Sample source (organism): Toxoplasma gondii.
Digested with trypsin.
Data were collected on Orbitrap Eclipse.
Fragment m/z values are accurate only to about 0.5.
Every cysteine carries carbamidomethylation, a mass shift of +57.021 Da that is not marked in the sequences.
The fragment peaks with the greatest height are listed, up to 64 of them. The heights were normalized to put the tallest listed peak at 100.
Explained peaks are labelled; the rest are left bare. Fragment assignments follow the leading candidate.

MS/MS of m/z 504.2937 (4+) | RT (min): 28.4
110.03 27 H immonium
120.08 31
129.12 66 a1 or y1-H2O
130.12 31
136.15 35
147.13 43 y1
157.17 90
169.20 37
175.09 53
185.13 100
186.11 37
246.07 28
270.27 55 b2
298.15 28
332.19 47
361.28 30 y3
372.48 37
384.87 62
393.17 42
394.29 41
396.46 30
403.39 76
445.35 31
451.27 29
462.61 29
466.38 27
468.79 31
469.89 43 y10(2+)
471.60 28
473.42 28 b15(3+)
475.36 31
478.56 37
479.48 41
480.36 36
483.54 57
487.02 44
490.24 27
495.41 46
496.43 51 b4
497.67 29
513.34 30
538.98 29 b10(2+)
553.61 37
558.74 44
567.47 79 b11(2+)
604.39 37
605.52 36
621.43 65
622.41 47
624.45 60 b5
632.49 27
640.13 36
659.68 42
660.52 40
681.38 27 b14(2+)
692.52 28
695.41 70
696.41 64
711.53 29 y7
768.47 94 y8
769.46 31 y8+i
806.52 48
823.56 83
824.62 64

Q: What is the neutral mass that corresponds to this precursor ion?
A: 2013.146 Da, which is the difference m/z − 1.00728 multiplied by 4.

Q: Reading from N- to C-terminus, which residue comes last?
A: Lysine, symbol K.

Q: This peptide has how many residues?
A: Its length is 20 residues.

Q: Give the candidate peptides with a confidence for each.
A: RLPEKPVGAQGLGGGVHTIK (confident, 99%)

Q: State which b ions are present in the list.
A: b2, b4, b5, b10, b11, b14 and b15.